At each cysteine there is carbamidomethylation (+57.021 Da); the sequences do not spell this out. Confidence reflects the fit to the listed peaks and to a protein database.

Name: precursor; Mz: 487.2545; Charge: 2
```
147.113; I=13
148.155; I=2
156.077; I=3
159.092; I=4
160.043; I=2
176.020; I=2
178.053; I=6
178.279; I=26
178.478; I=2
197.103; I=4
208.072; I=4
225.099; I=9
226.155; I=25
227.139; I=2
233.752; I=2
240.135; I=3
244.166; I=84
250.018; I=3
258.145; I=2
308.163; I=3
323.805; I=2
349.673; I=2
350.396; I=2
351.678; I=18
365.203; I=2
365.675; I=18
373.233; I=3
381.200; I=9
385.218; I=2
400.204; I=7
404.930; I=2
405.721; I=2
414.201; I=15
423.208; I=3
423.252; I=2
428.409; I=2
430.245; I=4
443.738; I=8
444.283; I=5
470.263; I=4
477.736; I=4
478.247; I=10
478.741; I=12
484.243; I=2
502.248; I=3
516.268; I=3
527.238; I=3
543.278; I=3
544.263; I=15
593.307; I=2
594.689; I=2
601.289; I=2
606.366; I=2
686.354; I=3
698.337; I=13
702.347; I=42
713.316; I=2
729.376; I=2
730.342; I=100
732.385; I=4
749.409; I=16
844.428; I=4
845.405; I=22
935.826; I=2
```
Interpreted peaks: 147.113 (y1), 159.092 (imm. W), 197.103 (a2), 225.099 (b2), 226.155 (y2-H2O), 227.139 (y2-NH3), 244.166 (y2), 365.675 (b5(2+)), 381.200 (b3), 414.201 (b6(2+)), 430.245 (y3), 443.738 (y6(2+)), 478.247 (p-H2O(2+)), 478.741 (p-NH3(2+)), 516.268 (a4), 527.238 (b4-NH3), 544.263 (b4), 593.307 (y4), 702.347 (a5), 713.316 (b5-NH3), 730.342 (b5), 732.385 (y5-NH3), 749.409 (y5)
Putative peptide: SHRYWPK
Reliability: very high, 99%
Modifications: none
Chemical formula: C46H64N14O10
Monoisotopic mass: 972.4930 Da
Mass error: +1.5 ppm
Bonds covered: 6 of 6
Precursor neutral mass: 972.494 Da
Order not fixed by the main ion series: none

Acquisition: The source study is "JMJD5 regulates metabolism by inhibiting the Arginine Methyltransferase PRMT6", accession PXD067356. The study's record names Homo sapiens and Mus musculus. Sample details: genotype: JMJD5 wild type. The protease used was trypsin. Peptides were fragmented with HCD and the spectra were recorded on Orbitrap Fusion Lumos.